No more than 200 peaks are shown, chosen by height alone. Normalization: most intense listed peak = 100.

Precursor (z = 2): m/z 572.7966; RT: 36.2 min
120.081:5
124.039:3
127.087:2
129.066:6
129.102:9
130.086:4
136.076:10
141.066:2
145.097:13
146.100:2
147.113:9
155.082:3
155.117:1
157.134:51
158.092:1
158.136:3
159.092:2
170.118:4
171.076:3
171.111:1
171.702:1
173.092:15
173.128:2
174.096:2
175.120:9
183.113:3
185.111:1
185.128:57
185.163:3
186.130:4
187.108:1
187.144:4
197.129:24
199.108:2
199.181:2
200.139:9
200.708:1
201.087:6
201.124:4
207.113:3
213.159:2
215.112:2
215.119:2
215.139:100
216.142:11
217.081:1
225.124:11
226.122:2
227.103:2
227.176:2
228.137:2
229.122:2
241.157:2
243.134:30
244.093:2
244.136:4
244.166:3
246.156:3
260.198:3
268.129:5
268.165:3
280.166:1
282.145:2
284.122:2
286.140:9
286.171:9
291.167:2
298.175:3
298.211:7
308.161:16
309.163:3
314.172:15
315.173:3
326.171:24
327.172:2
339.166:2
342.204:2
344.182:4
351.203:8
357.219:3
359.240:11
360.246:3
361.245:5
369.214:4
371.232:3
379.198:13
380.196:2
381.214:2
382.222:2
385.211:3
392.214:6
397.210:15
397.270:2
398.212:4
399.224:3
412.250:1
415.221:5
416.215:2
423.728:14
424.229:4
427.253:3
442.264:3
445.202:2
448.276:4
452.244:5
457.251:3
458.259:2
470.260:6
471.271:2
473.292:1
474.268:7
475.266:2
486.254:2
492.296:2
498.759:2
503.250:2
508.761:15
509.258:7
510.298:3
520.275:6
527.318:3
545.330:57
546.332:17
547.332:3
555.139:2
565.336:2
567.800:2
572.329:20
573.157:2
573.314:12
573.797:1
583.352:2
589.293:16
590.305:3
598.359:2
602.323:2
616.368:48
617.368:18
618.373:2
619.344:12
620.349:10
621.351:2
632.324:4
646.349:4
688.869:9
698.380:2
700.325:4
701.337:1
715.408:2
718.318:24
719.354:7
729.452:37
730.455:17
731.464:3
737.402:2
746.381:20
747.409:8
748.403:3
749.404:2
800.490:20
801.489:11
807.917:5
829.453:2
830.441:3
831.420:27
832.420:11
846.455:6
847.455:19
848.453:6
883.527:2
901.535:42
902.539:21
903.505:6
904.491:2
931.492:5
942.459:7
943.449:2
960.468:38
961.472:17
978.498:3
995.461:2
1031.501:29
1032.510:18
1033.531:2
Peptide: IAELEDDLAR, probability 0.99
Calculated mass: 1143.5772 Da
Precursor error: +1.3 ppm
Share of listed intensity explained: 23%
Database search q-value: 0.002
Precursor neutral mass: 1143.579 Da
Residues whose order the peaks leave open: none
Fragment annotation:
m/z 157.13: a2+
m/z 158.09: y1-NH3+
m/z 158.14: a2+ isotope
m/z 175.12: y1+
m/z 185.13: b2+
m/z 186.13: b2+ isotope
m/z 246.16: y2+
m/z 314.17: b3+
m/z 315.17: b3+ isotope
m/z 359.24: y3+
m/z 360.25: y3+ isotope
m/z 416.22: y7++
m/z 427.25: b4+
m/z 474.27: y4+
m/z 589.29: y5+
m/z 700.33: y6-H2O+
m/z 831.42: y7+
m/z 832.42: y7+ isotope
m/z 942.46: y8-H2O+
m/z 960.47: y8+
m/z 961.47: y8+ isotope
m/z 1031.50: y9+
m/z 1032.51: y9+ isotope

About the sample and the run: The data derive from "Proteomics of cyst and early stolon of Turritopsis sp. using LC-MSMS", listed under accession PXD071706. Sample conditions: organism: Turritopsis sp; material: cyst; treatment: mechanical injury. Protease for the digest: trypsin. Spectra were recorded on LTQ Orbitrap using HCD fragmentation.